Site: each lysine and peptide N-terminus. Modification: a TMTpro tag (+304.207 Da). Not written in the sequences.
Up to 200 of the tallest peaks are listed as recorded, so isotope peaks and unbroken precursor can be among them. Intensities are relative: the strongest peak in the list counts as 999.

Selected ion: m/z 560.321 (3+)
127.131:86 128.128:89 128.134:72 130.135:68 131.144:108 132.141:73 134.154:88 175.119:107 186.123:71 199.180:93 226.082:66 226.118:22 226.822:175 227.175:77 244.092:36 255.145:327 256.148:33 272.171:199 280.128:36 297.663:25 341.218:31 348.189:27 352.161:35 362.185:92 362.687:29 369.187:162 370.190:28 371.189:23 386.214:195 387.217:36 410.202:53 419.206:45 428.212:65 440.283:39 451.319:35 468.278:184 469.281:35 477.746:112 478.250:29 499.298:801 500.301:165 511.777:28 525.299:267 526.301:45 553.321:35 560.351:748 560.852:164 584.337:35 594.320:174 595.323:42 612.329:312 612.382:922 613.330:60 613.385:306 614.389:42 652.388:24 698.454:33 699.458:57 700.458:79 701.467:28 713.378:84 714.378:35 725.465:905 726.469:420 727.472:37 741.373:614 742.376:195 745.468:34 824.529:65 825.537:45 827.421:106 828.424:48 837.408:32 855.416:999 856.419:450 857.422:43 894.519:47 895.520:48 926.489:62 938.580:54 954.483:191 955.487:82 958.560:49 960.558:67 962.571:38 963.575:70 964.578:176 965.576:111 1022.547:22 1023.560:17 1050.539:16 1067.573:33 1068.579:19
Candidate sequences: {"YGSENVLILNPR": 0.99}
Explained intensity: 78% | Bond coverage: 11 of 11 | Taxon: Bdellovibrio bacteriovorus
Ion assignments: tag reporter (127.131) | tag reporter (128.128) | tag reporter (128.134) | tag reporter (130.135) | tag reporter (131.144) | tag reporter (132.141) | tag reporter (134.154) | y1+ (175.119) | int. LI-CO (199.180) | int. EN-H2O (226.082) | int. LI (227.175) | int. EN (244.092) | y2-NH3+ (255.145) | y2-NH3+ 13C (256.148) | y2+ (272.171) | int. ILN (341.218) | y3-NH3+ (369.187) | y3-NH3+ 13C (370.190) | y3+ (386.214) | y3+ 13C (387.217) | a1+ (440.283) | b1+ (468.278) | b1+ 13C (469.281) | y4+ (499.298) | y4+ 13C (500.301) | b2+ (525.299) | b2+ 13C (526.301) | a3+ (584.337) | b3-H2O+ (594.320) | b3-H2O+ 13C (595.323) | b3+ (612.329) | y5+ (612.382) | b3+ 13C (613.330) | y5+ 13C (613.385) | y5+ 13C2 (614.389) | a4+ (713.378) | a4+ 13C (714.378) | y6+ (725.465) | y6+ 13C (726.469) | y6+ 13C2 (727.472) | b4+ (741.373) | b4+ 13C (742.376) | y7+ (824.529) | y7+ 13C (825.537) | a5+ (827.421) | a5+ 13C (828.424) | b5-H2O+ (837.408) | b5+ (855.416) | b5+ 13C (856.419) | b5+ 13C2 (857.422) | a6+ (926.489) | y8+ (938.580) | b6+ (954.483) | b6+ 13C (955.487) | b7-NH3+ (1050.539) | b7+ (1067.573) | b7+ 13C (1068.579)

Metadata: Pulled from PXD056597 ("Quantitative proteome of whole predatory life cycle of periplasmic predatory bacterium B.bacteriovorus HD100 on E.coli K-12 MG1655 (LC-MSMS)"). The sample was prepared from Bdellovibrio bacteriovorus HD100. Sample conditions: strain: HD100 and K-12 MG1655; material: cell pellet; genotype: wild type; medium: Ca/HEPES buffer. The peptides come from proteins digested with trypsin. The instrument used was Orbitrap Fusion Lumos.